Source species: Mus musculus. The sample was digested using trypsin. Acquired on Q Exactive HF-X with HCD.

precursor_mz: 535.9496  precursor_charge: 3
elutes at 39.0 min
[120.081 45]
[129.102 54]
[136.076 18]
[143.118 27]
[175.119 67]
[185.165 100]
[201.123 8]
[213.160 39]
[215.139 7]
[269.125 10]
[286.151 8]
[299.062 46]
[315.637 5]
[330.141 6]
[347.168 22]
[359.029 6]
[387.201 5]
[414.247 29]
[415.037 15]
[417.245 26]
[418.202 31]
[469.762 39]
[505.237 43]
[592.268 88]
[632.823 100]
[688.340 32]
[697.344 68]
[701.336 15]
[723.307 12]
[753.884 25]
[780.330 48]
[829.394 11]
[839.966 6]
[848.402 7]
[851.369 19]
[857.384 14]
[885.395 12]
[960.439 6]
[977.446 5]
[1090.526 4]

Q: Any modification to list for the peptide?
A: None.

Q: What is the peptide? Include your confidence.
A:
  VIEPNDLRHDIER 99%

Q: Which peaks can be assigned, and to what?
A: 175.12 y_1; 417.25 y_3; 469.76 y_7(2+); 632.82 y_10(2+); 697.34 y_11(2+); 753.88 y_12(2+); 213.16 b_2; 286.15 y_2-H2O; 688.34 y_11-H2O(2+); 185.17 a_2

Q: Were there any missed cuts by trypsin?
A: Yes: after R8 (1 in all).